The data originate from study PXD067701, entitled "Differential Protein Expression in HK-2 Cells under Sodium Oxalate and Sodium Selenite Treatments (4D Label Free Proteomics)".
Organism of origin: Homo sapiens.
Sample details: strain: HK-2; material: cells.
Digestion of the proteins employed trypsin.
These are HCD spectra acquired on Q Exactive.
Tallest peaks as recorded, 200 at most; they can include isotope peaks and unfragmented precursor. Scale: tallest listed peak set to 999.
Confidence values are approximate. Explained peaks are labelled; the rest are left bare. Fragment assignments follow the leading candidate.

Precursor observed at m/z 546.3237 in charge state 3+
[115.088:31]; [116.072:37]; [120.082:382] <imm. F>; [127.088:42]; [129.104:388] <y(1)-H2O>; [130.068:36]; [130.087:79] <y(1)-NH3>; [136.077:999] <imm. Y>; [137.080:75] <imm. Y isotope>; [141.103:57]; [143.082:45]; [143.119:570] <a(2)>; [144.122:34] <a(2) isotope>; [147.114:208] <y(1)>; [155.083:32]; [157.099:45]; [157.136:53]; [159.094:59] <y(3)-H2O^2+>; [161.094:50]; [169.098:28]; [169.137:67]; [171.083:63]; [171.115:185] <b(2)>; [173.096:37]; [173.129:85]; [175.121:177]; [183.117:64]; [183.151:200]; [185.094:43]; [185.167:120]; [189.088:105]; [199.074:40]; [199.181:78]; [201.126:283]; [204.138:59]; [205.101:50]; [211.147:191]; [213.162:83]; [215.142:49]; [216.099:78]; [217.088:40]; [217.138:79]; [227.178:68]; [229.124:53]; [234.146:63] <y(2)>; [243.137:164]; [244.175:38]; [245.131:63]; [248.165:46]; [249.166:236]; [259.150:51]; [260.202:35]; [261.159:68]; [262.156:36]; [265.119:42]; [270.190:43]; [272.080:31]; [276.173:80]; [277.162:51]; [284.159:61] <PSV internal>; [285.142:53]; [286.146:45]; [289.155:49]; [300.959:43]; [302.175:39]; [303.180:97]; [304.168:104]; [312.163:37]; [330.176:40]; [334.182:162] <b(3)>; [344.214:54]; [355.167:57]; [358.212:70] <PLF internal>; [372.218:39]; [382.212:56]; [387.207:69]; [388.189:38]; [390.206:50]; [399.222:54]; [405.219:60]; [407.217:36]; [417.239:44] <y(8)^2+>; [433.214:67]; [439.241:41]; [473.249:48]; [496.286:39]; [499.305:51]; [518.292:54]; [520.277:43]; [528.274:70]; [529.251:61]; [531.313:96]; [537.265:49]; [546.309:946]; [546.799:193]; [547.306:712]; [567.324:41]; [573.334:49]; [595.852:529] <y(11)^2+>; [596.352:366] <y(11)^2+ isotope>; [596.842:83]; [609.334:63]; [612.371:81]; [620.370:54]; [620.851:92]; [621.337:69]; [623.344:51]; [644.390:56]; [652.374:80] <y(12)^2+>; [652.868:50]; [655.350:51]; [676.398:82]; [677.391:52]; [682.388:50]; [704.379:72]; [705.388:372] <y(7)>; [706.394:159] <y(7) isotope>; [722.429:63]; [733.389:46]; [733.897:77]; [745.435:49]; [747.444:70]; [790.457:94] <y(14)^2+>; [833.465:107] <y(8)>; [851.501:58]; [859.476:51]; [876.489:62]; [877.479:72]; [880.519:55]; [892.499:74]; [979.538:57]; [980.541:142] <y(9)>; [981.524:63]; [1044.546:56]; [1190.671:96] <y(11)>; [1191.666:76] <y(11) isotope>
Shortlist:
1) GLYLPLFKPSVSTSK	0.99
Elemental formula: C78H125N17O21; Calculated mass: 1635.9236 Da; Precursor error: +15.7 ppm; Intensity explained: 38%; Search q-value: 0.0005; Protein match: Electrogenic aspartate/glutamate antiporter SLC25A13, mitochondrial (SLC25A13, Q9UJS0); Stretches of unproven order: P5-L6, P9-T13